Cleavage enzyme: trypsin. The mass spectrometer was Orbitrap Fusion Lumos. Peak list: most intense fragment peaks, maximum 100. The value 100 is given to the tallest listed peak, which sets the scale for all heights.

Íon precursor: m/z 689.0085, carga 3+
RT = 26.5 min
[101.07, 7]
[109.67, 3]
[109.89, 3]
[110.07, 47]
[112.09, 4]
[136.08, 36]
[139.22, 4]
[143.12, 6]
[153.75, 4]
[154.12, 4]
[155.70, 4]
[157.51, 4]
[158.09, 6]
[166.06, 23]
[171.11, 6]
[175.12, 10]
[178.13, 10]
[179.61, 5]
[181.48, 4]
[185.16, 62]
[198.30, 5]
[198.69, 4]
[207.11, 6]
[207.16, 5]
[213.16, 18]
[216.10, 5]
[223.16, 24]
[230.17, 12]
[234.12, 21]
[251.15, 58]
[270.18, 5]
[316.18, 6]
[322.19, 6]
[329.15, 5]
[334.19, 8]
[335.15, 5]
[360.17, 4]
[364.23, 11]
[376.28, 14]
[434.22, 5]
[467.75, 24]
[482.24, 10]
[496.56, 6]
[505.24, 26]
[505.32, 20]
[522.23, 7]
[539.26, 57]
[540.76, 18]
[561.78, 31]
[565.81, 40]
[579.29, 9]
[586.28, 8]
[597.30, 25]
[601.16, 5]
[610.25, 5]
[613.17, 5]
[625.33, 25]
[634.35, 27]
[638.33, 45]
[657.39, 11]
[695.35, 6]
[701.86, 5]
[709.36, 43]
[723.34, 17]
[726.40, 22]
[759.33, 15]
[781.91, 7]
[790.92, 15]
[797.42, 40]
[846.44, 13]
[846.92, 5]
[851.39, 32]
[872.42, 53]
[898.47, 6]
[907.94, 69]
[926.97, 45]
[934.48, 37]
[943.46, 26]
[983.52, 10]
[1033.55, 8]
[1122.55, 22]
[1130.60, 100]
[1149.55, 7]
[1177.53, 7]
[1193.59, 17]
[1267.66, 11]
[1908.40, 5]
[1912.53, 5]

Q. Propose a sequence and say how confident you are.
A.
1. LHITREEQDAYAVGSYGR 99%

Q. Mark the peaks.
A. immonium Q = 101.07, immonium H = 110.07, immonium R-NH3 = 112.09, immonium Y = 136.08, internal AV-CO = 143.12, y_1-NH3 = 158.09, internal AV = 171.11, y_1 = 175.12, a_2 = 223.16, b_2 = 251.15, b_3 = 364.23, y_4 = 482.24, y_5-NH3 = 522.23, y_5 = 539.26, b_9++ = 561.78, b_10++ = 597.30, y_6 = 638.33, y_7 = 709.36, y_15++ = 851.39, y_16++ = 907.94, y_9 = 943.46, b_9 = 1122.55, b_10 = 1193.59